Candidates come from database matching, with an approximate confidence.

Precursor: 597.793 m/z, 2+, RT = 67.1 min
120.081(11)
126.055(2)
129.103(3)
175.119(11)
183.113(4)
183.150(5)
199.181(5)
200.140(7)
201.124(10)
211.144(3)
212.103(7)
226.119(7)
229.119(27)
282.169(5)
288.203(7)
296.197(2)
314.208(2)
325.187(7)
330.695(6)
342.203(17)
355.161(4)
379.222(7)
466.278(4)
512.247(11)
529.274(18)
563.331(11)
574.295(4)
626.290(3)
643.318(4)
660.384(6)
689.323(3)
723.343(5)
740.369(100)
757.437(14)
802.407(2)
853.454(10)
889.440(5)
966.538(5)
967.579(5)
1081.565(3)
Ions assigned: 120.081 [immonium F], 175.119 [y1], 288.203 [y2], 574.295 [y5], 689.323 [y6], 802.407 [y7], 889.440 [y8]
Interpretation: TGFSLDNGDLR - fairly confident, 90%
Modified residues: none; Monoisotopic mass: 1193.5677 Da; Explained intensity: 12%; Bonds covered: 6 of 10; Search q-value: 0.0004; Source protein: NSFL1 cofactor p47 (Nsfl1c, Q9CZ44); Position in protein: 189-199; Precursor neutral mass: 1193.571 Da; Order taken from the database: T1-F3, N7-D9
Further peaks fit a co-eluting peptide: IDIIPNPQER, 2+, precursor 597.83. Ions: 229.119 [b2], 342.203 [b3], 529.274 [y4], 643.318 [y5], 740.369 [y6], 853.454 [y7], 966.538 [y8], 1081.565 [y9]

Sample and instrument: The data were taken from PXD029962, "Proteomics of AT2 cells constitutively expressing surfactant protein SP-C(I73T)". The specimen is from Mus musculus. Sample details: strain: C57BL/6J; material: isolated lung alveolar type 2 cells; genotype: Sftpc I73T knock-in with Emc3 deletion in AT2 cells (I73T/CreERT;Emc3 flox/flox). Proteins were cut into peptides with trypsin. Setup: Q Exactive HF, HCD.